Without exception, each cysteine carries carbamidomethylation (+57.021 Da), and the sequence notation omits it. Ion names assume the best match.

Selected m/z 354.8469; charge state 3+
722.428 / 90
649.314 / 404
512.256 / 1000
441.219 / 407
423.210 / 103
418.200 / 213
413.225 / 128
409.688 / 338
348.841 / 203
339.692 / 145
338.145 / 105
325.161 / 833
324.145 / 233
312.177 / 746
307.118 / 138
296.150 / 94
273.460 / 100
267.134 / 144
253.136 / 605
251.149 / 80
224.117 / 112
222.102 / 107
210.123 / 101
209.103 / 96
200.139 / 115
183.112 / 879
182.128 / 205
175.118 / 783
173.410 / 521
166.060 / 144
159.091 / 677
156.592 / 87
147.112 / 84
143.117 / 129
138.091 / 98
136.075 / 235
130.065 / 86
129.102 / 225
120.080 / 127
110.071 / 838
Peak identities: 110.071 immonium H, 156.592 y2++, 159.091 immonium W, 175.118 y1, 200.139 a2, 209.103 internal-HA, 210.123 b2-H2O, 267.134 b4-H2O++, 296.150 internal-WH-CO, 312.177 y2, 324.145 internal-WH, 325.161 y5++, 338.145 internal-HAE, 348.841 precursor-H2O+++, 409.688 y6-NH3++, 418.200 y6++, 423.210 y3-H2O, 441.219 y3, 512.256 y4, 649.314 y5
Assignment: QVWHAEHR
Match confidence: 0.99
Mods: none
Chemical formula: C47H67N17O12
Cleavages seen: 6 of 7
Source protein: Ezrin (EZR, P15311)
Location: 173-180
Species: Homo sapiens
Precursor neutral mass: 1061.519 Da
Termini: one end was not made by the enzyme

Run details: The sample material stems from Homo sapiens. Digestion: trypsin. The instrument was Orbitrap Fusion, and the fragmentation method was HCD.